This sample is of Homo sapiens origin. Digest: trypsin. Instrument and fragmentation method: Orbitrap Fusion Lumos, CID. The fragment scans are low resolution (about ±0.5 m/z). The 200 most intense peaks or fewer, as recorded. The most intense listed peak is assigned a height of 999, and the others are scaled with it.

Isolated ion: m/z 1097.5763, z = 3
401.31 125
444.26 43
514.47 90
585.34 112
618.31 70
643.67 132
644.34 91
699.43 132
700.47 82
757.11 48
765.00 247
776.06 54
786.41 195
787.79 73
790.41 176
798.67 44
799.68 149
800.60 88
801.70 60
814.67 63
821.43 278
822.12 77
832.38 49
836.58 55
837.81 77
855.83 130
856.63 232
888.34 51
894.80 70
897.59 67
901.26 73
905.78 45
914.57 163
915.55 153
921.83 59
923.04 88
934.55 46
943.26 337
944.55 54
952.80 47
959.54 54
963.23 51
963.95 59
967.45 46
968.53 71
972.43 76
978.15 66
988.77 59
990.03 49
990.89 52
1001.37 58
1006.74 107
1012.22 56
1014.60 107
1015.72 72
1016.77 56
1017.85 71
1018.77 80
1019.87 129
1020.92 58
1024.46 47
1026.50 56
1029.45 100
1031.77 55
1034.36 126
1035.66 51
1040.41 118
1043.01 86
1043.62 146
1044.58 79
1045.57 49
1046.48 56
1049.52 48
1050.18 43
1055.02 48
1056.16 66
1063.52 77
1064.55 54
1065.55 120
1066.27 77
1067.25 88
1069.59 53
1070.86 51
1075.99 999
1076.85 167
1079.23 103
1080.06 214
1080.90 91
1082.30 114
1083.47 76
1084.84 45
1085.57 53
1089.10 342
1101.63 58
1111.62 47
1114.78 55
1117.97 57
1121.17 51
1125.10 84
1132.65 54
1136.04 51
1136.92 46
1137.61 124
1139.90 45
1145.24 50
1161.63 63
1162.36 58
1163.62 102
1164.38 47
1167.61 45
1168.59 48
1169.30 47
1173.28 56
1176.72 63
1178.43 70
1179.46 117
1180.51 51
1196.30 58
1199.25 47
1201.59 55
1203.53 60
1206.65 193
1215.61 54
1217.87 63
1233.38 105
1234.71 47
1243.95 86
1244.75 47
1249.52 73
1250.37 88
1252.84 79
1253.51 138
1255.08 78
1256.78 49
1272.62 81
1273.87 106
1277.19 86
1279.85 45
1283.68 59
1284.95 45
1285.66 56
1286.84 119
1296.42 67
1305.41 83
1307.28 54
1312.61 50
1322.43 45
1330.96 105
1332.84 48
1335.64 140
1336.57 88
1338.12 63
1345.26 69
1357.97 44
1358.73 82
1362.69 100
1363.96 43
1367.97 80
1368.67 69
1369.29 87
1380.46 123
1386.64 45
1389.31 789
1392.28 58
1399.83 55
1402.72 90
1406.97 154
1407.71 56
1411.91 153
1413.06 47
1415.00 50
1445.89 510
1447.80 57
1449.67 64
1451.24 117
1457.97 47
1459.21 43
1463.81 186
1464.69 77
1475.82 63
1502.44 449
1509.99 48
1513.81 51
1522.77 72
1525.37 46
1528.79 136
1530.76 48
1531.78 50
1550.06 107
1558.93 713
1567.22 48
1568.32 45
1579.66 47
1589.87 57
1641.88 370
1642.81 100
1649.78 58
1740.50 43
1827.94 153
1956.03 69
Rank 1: [TMT6plex]-FQLGDPTLNALEIWGAEYQESNALLLR
Estimated confidence: high, 99%
Elemental formula: C147[13C]4H233N36[15N]O45
Theoretical neutral mass: 3289.7186 Da
Mass error: -3.5 ppm
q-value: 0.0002
Protein: Phosphoribosylformylglycinamidine synthase (PFAS, O15067)
Residues: 542-568
Residues whose order the peaks leave open: F1-L3, G4-D5, P6-L8, A10-L11
Assignments: [(1389.31, "b23^2"), (1558.93, "b26^2"), (1445.89, "b24^2"), (1502.44, "b25^2"), (1641.88, "b13"), (943.26, "b15^2"), (821.43, "b13^2"), (786.41, "y7"), (1206.65, "y10"), (1463.81, "y13"), (790.41, "b5"), (914.57, "b14^2"), (915.55, "y8"), (1827.94, "b14"), (1043.62, "y9"), (1335.64, "y11"), (1528.79, "b12"), (699.43, "y6"), (401.31, "y3"), (585.34, "y5"), (1642.81, "b13 isotope"), (514.47, "y4"), (1336.57, "y11 isotope"), (1043.01, "b17^2"), (1044.58, "y9 isotope"), (1464.69, "y13 isotope"), (618.31, "b3"), (1956.03, "b16"), (1649.78, "y14"), (1101.63, "b8"), (1399.83, "b11"), (1215.61, "b9")]